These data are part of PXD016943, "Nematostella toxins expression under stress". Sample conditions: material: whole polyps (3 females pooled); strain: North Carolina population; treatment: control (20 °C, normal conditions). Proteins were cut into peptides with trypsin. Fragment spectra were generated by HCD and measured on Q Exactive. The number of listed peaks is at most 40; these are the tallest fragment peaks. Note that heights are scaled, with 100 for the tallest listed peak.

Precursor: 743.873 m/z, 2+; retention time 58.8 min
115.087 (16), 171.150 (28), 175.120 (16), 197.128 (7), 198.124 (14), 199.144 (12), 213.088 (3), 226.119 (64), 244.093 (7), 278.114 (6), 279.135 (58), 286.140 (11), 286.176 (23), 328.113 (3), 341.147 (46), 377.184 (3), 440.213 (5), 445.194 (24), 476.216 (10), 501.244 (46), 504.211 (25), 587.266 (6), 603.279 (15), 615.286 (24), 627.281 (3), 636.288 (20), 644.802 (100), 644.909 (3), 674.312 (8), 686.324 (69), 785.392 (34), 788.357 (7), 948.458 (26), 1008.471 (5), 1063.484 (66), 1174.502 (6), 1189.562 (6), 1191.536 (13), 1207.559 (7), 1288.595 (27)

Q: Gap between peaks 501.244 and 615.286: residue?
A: The residue mass of asparagine (N) is 114.043, which matches the gap of 114.042.

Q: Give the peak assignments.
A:
- 171.150: a2
- 175.120: y1
- 197.128: VP internal
- 198.124: PQ-CO internal
- 199.144: b2
- 226.119: PQ internal
- 244.093: QD internal
- 341.147: PQD internal
- 440.213: VPQD internal
- 501.244: y4
- 504.211: PQDY internal
- 587.266: y10-H2O++
- 603.279: PQDYV internal
- 615.286: y5
- 636.288: y11-NH3++
- 644.802: y11++
- 674.312: PQDYVA internal
- 686.324: y6
- 785.392: y7
- 948.458: y8
- 1063.484: y9
- 1191.536: y10
- 1288.595: y11

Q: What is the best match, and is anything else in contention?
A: VVPQDYVANPNDR (0.99)

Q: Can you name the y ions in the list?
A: y1, y4, y5, y6, y7, y8, y9, y10 and y11.

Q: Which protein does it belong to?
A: Uncharacterized protein (NEMVEDRAFT_v1g243450, A7S7W7), residues 93 to 105.